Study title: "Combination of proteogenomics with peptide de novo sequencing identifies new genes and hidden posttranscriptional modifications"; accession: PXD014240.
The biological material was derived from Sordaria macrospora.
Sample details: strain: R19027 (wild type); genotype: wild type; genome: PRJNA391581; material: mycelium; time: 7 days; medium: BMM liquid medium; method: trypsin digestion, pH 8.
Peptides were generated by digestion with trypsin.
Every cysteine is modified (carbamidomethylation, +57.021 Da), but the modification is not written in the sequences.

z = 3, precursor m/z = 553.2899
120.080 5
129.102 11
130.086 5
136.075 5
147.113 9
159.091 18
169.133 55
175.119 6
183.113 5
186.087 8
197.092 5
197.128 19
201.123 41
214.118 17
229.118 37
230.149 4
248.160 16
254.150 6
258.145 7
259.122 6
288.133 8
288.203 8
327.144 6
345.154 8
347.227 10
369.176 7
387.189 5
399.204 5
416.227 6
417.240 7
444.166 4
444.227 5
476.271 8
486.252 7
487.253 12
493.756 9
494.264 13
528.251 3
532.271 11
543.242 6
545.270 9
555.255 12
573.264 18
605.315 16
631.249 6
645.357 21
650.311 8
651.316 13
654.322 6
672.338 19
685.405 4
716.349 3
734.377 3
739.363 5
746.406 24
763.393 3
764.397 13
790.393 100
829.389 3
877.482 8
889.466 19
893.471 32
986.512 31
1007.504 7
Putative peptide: VEWTGVPVGQEEVTK
Match confidence: 90%
Calculated mass: 1656.8359 Da; Mass error: +7.2 ppm; Share of listed intensity explained: 65%; Cleavages seen: 10 of 14; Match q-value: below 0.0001; Source protein: Activator of Hsp90 ATPase AHSA1-like N-terminal domain-containing protein (SMACR_00671, A0A8S8ZWQ8)
Peak identities:
129.102: y1-H2O
130.086: y1-NH3
147.113: y1
159.091: Imm-W
169.133: internal VP-CO
186.087: internal GQ
197.128: internal VP
201.123: a2
229.118: b2
230.149: y2-H2O
248.160: y2
254.150: internal GVP
258.145: internal TGV
288.133: internal WT
327.144: internal WTG-H2O
345.154: internal WTG
347.227: y3
387.189: y7-NH3^2
444.227: internal WTGV
476.271: y4
493.756: y9^2
545.270: a5
555.255: b5-H2O
573.264: b5
605.315: y5
654.322: b6-H2O
672.338: b6
716.349: y6-NH3
790.393: y7
889.466: y8
986.512: y9
Further peaks fit a co-eluting peptide: VNFTIDEIR/2 at m/z 553.79, with y1 175.119, b2 214.118, y2 288.203, y4 532.271, y5 645.357, y6 746.406, y7 893.471